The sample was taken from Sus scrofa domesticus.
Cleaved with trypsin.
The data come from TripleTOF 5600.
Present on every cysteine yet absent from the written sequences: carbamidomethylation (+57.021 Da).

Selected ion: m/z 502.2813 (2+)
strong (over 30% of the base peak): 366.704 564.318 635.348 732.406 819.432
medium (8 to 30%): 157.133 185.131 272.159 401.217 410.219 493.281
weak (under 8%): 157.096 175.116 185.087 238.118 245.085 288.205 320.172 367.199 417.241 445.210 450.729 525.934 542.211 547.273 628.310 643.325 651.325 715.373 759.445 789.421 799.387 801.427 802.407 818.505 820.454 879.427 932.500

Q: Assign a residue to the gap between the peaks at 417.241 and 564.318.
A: The difference is 147.077, which corresponds to phenylalanine (F), residue mass 147.068.

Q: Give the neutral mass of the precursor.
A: The value is 1002.548 Da, the product of (m/z − 1.00728) and 2.

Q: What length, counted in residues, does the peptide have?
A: Peptide length = 9 residues.

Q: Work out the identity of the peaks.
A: y1 = 175.116 | y2 = 288.205 | y3 = 417.241 | y4 = 564.318 | y5 = 635.348 | y6 = 732.406 | y6 2+ = 366.704 | y7 = 819.432 | y7 2+ = 410.219 | b2 = 185.131 | b3 = 272.159 | y6-NH3 = 715.373 | y7-H2O = 801.427 | y7-NH3 = 802.407 | y7-H2O 2+ = 401.217 | a2 = 157.133 | precursor-H2O 2+ = 493.281 | internal PAFE = 445.210

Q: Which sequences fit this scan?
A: ALSPAFELR
Confidence: near certain

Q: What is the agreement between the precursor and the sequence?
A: By calculation the m/z is 502.2822, which means an error of -1.8 ppm.